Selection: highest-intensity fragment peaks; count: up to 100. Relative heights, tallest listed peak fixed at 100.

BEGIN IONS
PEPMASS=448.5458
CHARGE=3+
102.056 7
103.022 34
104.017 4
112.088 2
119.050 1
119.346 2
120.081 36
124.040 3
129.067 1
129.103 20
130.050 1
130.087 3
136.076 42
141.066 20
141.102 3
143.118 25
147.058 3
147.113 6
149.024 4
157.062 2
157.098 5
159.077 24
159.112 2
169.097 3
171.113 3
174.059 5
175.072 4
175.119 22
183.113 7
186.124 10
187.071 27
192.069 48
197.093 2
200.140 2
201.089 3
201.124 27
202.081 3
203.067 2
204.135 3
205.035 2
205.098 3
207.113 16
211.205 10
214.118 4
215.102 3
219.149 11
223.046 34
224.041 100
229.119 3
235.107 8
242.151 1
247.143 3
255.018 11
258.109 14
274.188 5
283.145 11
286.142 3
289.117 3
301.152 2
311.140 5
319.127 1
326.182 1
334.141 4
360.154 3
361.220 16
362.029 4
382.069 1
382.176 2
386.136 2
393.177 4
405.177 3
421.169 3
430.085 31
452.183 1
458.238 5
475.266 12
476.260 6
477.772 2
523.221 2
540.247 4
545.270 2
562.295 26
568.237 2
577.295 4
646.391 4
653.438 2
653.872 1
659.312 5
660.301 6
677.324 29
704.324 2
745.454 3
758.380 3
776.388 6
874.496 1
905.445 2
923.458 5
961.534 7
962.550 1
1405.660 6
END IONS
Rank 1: GEAYFVDSNSVR
Confidence: 99%
Chemical formula: C58H86N16O21
Precursor error: +0.2 ppm
Share of listed intensity explained: 35%
Neutral mass: 1342.616 Da
Order not fixed by the main ion series: G1-E2
Fragment matches:
- immonium E, 102.06
- immonium R-NH3, 112.09
- immonium F, 120.08
- immonium Y, 136.08
- a2, 159.08
- y1, 175.12
- b2, 187.07
- b3, 258.11
- y2, 274.19
- SNS internal, 289.12
- NSV internal, 301.15
- y3, 361.22
- AYF internal, 382.18
- a4, 393.18
- b4, 421.17
- y4-NH3, 458.24
- y4, 475.27
- a5, 540.25
- y5-NH3, 545.27
- y5, 562.30
- b5, 568.24
- y6-H2O, 659.31
- y6-NH3, 660.30
- y6, 677.32
- y7-H2O, 758.38
- y7, 776.39
- y8-H2O, 905.45
- y8, 923.46

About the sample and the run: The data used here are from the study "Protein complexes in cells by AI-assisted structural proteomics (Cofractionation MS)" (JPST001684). The analysed material came from Bacillus subtilis subsp. subtilis str. 168. The sample: strain: 168. Protein digestion was performed with trypsin. Analysis was carried out on Q Exactive.